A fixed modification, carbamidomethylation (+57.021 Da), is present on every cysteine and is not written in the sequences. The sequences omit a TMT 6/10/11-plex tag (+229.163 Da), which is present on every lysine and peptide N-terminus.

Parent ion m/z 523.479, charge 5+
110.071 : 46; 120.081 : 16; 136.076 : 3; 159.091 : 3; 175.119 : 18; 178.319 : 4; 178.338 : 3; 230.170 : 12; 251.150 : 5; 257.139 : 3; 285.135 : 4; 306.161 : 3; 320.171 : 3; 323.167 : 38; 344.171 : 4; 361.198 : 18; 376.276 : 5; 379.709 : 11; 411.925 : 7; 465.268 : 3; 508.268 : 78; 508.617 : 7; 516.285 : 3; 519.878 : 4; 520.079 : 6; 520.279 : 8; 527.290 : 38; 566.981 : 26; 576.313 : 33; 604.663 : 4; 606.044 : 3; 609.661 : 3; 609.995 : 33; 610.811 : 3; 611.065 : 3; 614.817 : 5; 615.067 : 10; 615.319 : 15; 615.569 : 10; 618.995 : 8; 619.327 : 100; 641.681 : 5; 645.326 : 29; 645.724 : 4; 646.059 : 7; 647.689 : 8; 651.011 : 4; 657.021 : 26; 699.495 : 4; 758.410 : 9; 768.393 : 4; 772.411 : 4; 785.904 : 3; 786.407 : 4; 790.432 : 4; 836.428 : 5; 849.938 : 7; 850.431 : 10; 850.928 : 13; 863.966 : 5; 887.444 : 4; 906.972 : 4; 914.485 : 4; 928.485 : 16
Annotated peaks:
175.119,y1 +R
361.198,y2 +W
508.268,y3 +F
645.326,y4 +H
323.167,y4 2+
758.410,y5 +L
379.709,y5 2+
411.925,b4 3+
465.268,b5 3+ +C
790.432,b7 2+ +EG
527.290,b7 3+
863.966,b8 2+ +F
576.313,b8 3+
928.485,b9 2+ +E
619.327,b9 3+
657.021,b10 3+ +L
344.171,y2-NH3
519.878,precursor-H2O 5+
520.079,precursor-NH3 5+
251.150,internal LH
257.139,internal HF-CO
285.135,internal HF
110.071,Imm-H
120.081,Imm-F
159.091,Imm-W
230.170,intact tag
520.279,precursor-NH3 5+ iso1
Best hit: CKEKCEGFELHFWR
Chance of being right: 99%
Other candidates: none close
Theoretical neutral mass: 2612.3601 Da | Intensity explained: 69% | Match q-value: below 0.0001 | Measured neutral mass: 2612.359 Da

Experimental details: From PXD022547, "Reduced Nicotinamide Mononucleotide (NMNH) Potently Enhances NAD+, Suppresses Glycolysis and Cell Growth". Taxonomy: Homo sapiens. Sample details: material: cultured cells. Digest: trypsin. The fragmentation method was HCD, and the measurements were made on Orbitrap Fusion Lumos.